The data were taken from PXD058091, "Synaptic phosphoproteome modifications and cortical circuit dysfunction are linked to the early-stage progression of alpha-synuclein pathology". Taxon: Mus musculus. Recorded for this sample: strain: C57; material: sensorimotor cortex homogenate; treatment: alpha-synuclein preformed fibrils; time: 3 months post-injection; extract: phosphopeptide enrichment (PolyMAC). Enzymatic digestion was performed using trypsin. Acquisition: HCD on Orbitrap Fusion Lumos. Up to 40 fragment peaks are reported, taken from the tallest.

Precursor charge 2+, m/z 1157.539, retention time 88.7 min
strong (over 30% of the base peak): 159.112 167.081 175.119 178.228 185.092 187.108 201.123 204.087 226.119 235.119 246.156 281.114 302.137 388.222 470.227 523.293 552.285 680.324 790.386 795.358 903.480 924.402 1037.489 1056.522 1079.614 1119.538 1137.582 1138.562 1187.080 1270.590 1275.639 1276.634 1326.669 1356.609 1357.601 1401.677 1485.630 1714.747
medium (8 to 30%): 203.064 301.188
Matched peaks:
| m/z | ion |
|---|---|
| 187.108 | b2 |
| 1357.601 | y12 iso1 |
| 924.402 | y8 |
| 1037.489 | y9 |
| 795.358 | y7 |
| 1485.630 | y13 |
| 159.112 | a2 |
| 388.222 | y4 |
| 1356.609 | y12 |
| 680.324 | y6 |
| 470.227 | b5-H2O |
| 302.137 | int(VDS) |
| 301.188 | y3 |
Top candidate: SVVDSLDIESMTIEDEYSGPK
Posterior probability: 0.90
Close rivals: none in contention
Modified residues: none; Formula: C98H156N22O40S; Calculated mass: 2313.0570 Da; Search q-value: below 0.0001; Measured neutral mass: 2313.063 Da